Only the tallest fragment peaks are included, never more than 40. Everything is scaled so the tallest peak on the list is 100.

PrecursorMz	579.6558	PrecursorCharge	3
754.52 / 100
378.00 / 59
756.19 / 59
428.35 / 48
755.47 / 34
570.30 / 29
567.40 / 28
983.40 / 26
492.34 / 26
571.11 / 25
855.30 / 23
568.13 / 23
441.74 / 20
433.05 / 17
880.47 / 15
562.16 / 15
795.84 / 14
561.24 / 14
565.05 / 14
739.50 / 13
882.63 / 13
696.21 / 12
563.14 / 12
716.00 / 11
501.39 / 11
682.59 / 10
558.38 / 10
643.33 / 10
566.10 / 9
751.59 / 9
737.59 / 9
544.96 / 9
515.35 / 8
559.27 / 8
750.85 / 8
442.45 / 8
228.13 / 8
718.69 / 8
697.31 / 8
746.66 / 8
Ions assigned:
754.52	y7
378.00	y7(2+)
882.63	y8 +Q
441.74	y8(2+)
228.13	b2 +NI
643.33	b6
756.19	b7 +I
855.30	b8 +V
428.35	b8(2+)
983.40	b9 +Q
492.34	b9(2+)
739.50	b14(2+)
795.84	b15(2+) +I
Match: NIDQGDIVQPGQVLIK (strong, 90%)
Formula: C76H129N21O25
Calculated mass: 1735.9468 Da
Precursor mass error: -0.7 ppm
Explained intensity: 53%
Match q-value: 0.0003
Order not fixed by the main ion series: N1-I2, D3-D6, P10-L14

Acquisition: Organisms in this study: Bathymodiolus thermophilus and Bathymodiolus azoricus. Experimental condition: material: gill tissue. Digestion: trypsin. Fragments were measured at unit resolution, so match them within 0.5 m/z.